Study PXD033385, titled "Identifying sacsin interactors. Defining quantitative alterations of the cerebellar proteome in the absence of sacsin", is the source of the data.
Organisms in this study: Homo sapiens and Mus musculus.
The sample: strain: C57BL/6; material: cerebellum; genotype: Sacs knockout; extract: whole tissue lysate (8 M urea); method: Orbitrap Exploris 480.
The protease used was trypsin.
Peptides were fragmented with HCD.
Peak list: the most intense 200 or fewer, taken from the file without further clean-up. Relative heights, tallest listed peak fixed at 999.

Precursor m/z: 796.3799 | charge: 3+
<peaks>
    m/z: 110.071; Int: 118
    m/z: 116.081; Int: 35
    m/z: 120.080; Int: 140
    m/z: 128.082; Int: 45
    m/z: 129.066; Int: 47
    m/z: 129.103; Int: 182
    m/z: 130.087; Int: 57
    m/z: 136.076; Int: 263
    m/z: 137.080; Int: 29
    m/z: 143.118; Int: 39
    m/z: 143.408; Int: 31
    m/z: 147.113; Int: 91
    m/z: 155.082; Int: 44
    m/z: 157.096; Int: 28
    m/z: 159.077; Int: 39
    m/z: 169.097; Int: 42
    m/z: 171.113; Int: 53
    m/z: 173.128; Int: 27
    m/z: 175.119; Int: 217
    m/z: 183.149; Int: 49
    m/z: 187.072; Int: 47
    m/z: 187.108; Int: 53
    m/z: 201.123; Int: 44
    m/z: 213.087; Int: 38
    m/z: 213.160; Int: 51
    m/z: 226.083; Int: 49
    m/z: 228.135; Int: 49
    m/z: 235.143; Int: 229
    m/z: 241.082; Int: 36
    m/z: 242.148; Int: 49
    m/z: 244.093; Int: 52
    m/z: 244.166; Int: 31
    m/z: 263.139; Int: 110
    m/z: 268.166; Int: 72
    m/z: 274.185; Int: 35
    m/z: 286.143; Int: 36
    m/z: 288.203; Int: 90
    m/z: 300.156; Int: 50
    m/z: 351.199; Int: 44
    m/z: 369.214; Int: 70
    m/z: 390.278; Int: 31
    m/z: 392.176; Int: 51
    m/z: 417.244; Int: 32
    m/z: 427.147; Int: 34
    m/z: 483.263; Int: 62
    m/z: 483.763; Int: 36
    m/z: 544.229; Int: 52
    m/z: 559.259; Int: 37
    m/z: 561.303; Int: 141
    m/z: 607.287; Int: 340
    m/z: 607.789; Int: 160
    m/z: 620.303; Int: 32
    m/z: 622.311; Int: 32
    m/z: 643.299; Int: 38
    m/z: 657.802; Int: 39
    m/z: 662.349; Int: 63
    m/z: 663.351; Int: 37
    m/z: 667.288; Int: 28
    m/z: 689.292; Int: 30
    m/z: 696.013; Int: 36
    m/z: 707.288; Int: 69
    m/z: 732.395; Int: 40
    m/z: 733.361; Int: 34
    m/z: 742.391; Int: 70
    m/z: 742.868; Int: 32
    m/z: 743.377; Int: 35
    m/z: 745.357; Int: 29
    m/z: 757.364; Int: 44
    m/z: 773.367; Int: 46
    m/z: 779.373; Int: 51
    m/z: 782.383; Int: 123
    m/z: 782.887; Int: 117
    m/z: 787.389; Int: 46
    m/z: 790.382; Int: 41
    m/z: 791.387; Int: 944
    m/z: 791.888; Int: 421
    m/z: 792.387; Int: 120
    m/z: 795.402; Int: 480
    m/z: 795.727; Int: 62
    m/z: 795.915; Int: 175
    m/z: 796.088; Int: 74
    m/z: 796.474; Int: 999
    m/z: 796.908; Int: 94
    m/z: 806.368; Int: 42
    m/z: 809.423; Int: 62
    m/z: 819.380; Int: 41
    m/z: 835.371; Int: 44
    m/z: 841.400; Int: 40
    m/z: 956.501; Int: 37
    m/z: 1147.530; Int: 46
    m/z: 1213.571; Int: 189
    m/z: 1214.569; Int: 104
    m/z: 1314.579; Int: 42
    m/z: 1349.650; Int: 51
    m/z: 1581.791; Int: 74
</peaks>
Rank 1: VYEEDAVPGLTPC(+47.98)RFTGSEIR 85%
PTMs: trioxidation on C13
Elemental formula: C102H159N27O37S
Calculated monoisotopic mass: 2386.1111 Da
Intensity explained: 53%
Bonds covered: 14 of 20
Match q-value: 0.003
Source protein: Cytochrome b-c1 complex subunit 1, mitochondrial (Uqcrc1, Q9CZ13)
Taxon: Mus musculus
Observed mass: 2386.118 Da
Stretches of unproven order: V1-Y2, E4-A6, G9-L10, P12-C13, G17-S18
What each peak is:
ion	m/z
y1	175.119
y2	288.203
y3	417.244
y5	561.303
y6	662.349
y7	809.423
y8(2+)	483.263
y10	1213.571
y10(2+)	607.287
y11(2+)	657.802
y13(2+)	742.868
y14	1581.791
y14(2+)	791.387
b2	263.139
b3	392.176
b6	707.288
b7	806.368
y14-H2O(2+)	782.383
b6-H2O	689.292
a2	235.143
p-H2O(3+)	790.382
internal-AV-CO	143.118
internal-PG	155.082
internal-TG	159.077
internal-AV	171.113
internal-DA	187.072
internal-AVP	268.166
internal-DAV	286.143
internal-PGLT	369.214
immonium F	120.080
immonium Y	136.076
immonium Y iso1	137.080
y8(2+) iso1	483.763
y10(2+) iso1	607.789
y6 iso1	663.351
y14-H2O(2+) iso1	782.887
y14(2+) iso1	791.888
y14(2+) iso2	792.387
y10 iso1	1214.569